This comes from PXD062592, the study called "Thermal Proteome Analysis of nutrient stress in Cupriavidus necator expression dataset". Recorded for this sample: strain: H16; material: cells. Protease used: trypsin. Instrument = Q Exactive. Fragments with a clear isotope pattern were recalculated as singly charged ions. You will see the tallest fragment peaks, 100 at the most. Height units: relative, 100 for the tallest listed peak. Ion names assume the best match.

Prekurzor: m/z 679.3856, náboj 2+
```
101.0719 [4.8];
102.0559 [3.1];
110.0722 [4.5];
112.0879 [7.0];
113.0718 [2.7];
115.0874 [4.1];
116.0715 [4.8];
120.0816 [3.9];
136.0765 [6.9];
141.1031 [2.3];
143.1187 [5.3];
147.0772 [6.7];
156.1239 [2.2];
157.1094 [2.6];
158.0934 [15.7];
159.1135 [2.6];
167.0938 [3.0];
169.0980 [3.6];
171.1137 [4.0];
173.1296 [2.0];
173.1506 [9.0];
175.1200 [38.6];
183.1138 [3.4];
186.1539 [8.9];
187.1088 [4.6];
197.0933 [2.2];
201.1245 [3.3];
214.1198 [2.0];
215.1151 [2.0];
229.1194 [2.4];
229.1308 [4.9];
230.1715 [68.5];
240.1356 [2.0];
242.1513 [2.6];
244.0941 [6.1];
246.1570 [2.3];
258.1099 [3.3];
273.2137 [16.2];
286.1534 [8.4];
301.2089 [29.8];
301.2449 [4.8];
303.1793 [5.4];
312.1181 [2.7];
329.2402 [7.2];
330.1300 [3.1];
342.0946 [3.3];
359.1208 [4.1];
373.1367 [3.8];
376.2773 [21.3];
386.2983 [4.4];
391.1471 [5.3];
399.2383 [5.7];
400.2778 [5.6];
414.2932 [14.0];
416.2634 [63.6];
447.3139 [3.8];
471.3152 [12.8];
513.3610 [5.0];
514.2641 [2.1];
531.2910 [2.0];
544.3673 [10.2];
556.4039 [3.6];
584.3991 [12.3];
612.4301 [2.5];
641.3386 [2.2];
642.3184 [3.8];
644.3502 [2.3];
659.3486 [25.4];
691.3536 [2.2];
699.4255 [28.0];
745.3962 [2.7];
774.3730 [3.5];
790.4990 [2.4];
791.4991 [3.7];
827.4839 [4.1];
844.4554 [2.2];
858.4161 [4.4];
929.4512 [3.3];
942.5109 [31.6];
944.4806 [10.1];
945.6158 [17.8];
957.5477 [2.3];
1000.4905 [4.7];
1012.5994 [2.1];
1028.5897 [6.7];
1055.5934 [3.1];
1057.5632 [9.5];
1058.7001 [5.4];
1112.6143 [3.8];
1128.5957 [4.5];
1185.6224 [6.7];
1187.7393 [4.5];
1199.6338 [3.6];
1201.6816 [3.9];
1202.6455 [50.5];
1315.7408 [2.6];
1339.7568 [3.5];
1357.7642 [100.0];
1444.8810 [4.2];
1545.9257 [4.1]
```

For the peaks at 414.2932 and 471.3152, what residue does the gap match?
The distance between the peaks is 57.0220, which fits the residue mass of glycine (G), 57.0215.

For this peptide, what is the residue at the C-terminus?
Arginine, written R.

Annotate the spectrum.
175.1200 y1 +R | 246.1570 y2 +A | 303.1793 y3 +G | 416.2634 y4 +L | 531.2910 y5 +D | 659.3486 y6 +Q | 774.3730 y7 +D | 944.4806 y9 +GL | 1057.5632 y10 +L | 301.2089 b1 +[TMT6plex]-A | 414.2932 b2 +L | 471.3152 b3 +G | 584.3991 b4 +L | 699.4255 b5 +D | 827.4839 b6 +Q | 942.5109 b7 +D | 1055.5934 b8 +L | 1112.6143 b9 +G | 157.1094 y1-H2O | 158.0934 y1-NH3 | 229.1308 y2-NH3 | 286.1534 y3-NH3 | 399.2383 y4-NH3 | 514.2641 y5-NH3 | 641.3386 y6-H2O | 642.3184 y6-NH3 | 273.2137 a1 | 386.2983 a2 | 556.4039 a4 | 1357.7642 p | 143.1187 int. LG-CO | 171.1137 int. LG | 201.1245 int. LD-CO | 229.1194 int. LD | 242.1513 int. LGA | 244.0941 int. DQ | 359.1208 int. DQD | 101.0719 Q immonium | 112.0879 R-NH3 immonium | 230.1715 intact tag

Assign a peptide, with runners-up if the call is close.
- [TMT6plex]-ALGLDQDLGAR: very strong, 99%